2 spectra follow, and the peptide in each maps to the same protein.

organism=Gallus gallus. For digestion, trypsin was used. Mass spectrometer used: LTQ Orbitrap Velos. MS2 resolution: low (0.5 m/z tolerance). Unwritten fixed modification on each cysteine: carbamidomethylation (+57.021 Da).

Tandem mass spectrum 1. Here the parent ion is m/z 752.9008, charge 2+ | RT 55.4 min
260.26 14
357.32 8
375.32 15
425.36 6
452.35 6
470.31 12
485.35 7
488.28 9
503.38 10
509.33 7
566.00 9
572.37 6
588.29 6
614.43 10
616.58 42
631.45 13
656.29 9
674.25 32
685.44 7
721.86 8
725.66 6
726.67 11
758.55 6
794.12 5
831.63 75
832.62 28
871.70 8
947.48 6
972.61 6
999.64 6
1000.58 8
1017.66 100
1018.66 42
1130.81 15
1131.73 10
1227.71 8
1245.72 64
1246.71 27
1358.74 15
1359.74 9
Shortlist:
#1 SADTLWSIQKDLK (0.99)
Peak identities:
260.26 14 y2
357.32 8 unknown
375.32 15 y3 or b4
425.36 6 unknown
452.35 6 unknown
470.31 12 b5-18
485.35 7 y4-18
488.28 9 b5
503.38 10 y4
509.33 7 y8^2
566.00 9 y9^2 or b10^2
572.37 6 unknown
588.29 6 unknown
614.43 10 y5-17
616.58 42 y10^2
631.45 13 y5
656.29 9 b6-18
674.25 32 b6 or y11^2
685.44 7 unknown
721.86 8 unknown
725.66 6 unknown
726.67 11 unknown
758.55 6 unknown
794.12 5 unknown
831.63 75 y7
832.62 28 y7+i
871.70 8 unknown
947.48 6 unknown
972.61 6 unknown
999.64 6 y8-18
1000.58 8 y8-17
1017.66 100 y8
1018.66 42 y8+i
1130.81 15 y9
1131.73 10 y9+i
1227.71 8 b11-18
1245.72 64 b11
1246.71 27 b11+i
1358.74 15 b12
1359.74 9 b12+i

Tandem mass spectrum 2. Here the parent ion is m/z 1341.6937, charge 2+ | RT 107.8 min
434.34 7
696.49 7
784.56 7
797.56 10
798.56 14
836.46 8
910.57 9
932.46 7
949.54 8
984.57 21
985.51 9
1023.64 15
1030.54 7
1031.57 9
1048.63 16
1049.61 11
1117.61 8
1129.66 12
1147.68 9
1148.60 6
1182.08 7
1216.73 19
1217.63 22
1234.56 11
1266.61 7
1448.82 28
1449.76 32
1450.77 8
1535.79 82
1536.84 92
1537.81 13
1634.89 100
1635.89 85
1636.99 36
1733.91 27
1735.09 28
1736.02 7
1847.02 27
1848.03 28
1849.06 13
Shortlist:
#1 YSPNCTILVVSNPVDILTYVTWK (0.99)
Peak identities:
434.34 7 y3
696.49 7 y5
784.56 7 unknown
797.56 10 y6
798.56 14 unknown
836.46 8 b7
910.57 9 y7
932.46 7 b8-17
949.54 8 b8
984.57 21 unknown
985.51 9 unknown
1023.64 15 y8
1030.54 7 b9-18
1031.57 9 b9-17 or y18^2
1048.63 16 b9
1049.61 11 b9+i
1117.61 8 unknown
1129.66 12 b10-18
1147.68 9 b10
1148.60 6 b10+i
1182.08 7 unknown
1216.73 19 y21^2 or b11-18
1217.63 22 b11-17
1234.56 11 b11
1266.61 7 unknown
1448.82 28 y12
1449.76 32 y12+i
1450.77 8 unknown
1535.79 82 y13
1536.84 92 y13+i
1537.81 13 unknown
1634.89 100 y14
1635.89 85 y14+i
1636.99 36 unknown
1733.91 27 y15
1735.09 28 y15+i
1736.02 7 unknown
1847.02 27 y16
1848.03 28 y16+i
1849.06 13 unknown

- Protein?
  L-lactate dehydrogenase B chain (LDHB, P00337).

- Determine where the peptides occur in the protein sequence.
  YSPNCTILVVSNPVDILTYVTWK (127-149), SADTLWSIQKDLK (319-331).

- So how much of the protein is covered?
  Sequence coverage is 11% (36 of 333 residues).